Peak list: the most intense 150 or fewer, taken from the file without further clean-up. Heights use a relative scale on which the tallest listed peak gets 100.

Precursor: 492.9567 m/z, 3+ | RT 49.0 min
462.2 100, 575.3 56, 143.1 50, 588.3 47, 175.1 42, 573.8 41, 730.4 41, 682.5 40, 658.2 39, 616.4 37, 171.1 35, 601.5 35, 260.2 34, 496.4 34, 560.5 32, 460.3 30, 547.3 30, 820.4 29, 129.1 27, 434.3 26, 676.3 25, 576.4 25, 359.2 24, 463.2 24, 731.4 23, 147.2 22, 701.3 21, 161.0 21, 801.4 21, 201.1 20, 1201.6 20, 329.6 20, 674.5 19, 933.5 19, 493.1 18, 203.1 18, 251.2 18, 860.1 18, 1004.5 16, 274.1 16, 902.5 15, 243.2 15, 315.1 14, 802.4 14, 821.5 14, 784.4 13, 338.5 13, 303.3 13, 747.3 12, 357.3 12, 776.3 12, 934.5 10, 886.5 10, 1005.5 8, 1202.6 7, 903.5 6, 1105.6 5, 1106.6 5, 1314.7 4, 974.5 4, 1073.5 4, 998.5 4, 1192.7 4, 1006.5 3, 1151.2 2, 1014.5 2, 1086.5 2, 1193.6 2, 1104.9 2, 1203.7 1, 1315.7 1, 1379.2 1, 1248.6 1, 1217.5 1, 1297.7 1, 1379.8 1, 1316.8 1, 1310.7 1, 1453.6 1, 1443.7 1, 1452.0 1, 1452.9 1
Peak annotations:
| m/z | ion |
|---|---|
| 147.2 | y1 |
| 260.2 | y2 |
| 460.3 | y4 |
| 616.4 | y6 |
| 730.4 | y7 |
| 801.4 | y8 |
| 902.5 | y9 |
| 315.1 | b3 |
| 462.2 | b4 |
| 575.3 | b5 |
| 676.3 | b6 |
| 338.5 | b6²⁺ |
| 747.3 | b7 |
| 243.2 | y2-NH3 |
| 784.4 | y8-NH3 |
| 998.5 | y10-NH3 |
| 434.3 | a4 |
| 547.3 | a5 |
| 129.1 | a1 or y1-H2O |
| 463.2 | b4 iso1 |
| 576.4 | b5 iso1 |
| 731.4 | y7 iso1 |
| 802.4 | y8 iso1 |
| 903.5 | y9 iso1 |
Putative IDs:
#1 RASFITANGVSLLK: 99%
Modified residues: none
Molecular formula: C66H113N19O19
Bonds covered: 9 of 13
Taxon: Homo sapiens
Measured neutral mass: 1475.848 Da

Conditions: The specimen is from Homo sapiens. The study asks whether the two splice isoforms of CDC42, the ubiquitous (CDC42u) and the brain isoform (CDC42b), bind different partners. GFP-tagged constitutively active forms of each isoform, and a GFP-only control, were expressed in HEK cells and pulled down with GFP-Trap beads. Co-precipitated proteins were identified by LC-MS/MS with 4 replicates per condition. Sample details: strain: HEK; material: cell lysate; extract: GFP-Trap immunoprecipitation, on-bead trypsin/LysC digest; time: 2 days after transfection. Digestion protease: trypsin. The instrument in this experiment was Orbitrap Fusion; ions were fragmented by HCD. Fragments were measured at unit resolution, so match them within 0.5 m/z.